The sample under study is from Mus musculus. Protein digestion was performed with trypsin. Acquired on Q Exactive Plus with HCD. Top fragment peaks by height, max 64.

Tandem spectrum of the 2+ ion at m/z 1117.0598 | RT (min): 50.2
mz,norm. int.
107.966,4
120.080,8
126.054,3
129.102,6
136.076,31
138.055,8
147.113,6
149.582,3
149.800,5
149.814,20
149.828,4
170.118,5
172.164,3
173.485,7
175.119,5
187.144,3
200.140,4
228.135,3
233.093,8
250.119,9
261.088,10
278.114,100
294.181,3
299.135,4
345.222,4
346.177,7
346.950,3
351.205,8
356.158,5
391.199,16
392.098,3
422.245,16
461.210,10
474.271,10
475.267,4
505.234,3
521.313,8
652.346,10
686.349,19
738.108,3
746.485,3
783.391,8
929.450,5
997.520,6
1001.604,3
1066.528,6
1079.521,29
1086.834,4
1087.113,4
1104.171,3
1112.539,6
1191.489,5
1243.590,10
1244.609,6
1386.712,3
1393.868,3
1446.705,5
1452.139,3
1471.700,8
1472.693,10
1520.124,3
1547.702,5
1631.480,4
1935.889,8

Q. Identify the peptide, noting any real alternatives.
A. YNILGTNTIMDK[hydroxyisobutyryl]MMVAGFK - 90%

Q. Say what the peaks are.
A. 120.080 imm F, 129.102 y1-H2O, 136.076 imm Y, 147.113 y1, 200.140 internal-NI-CO, 228.135 internal-NI, 250.119 a2, 261.088 b2-NH3, 278.114 b2, 294.181 y2, 351.205 y3, 391.199 b3, 422.245 y4, 461.210 internal-MDK[hydroxyisobutyryl], 521.313 y5, 652.346 y6, 783.391 y7, 997.520 y8, 1112.539 y9, 1243.590 y10